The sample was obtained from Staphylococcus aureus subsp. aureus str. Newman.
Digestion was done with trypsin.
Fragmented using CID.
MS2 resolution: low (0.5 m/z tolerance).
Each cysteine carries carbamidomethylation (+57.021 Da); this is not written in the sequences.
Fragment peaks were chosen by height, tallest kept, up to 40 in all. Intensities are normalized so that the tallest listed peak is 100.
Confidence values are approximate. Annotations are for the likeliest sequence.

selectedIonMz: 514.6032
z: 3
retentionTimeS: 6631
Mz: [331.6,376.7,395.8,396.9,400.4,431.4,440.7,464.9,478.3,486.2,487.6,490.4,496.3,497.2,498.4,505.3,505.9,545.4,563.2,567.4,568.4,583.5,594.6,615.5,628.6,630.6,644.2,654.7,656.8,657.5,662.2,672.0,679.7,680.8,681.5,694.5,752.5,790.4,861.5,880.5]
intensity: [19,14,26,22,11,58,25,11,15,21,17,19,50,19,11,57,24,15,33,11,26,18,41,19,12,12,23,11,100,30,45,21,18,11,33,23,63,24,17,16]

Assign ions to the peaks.
568.4 -> y5 | 681.5 -> y6 +I | 752.5 -> y7 +A | 376.7 -> y7^2 | 880.5 -> y8 +Q | 440.7 -> y8^2 | 490.4 -> y9^2 +V | 672.0 -> y12^2 +MTM | 563.2 -> b5 | 662.2 -> b6 +V | 790.4 -> b7 +Q | 395.8 -> b7^2 | 861.5 -> b8 +A | 431.4 -> b8^2 | 694.5 -> b13^2

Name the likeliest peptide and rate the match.
  AQMTMVQAINDALK[Label:13C(6)15N(2)] (confidence 99%)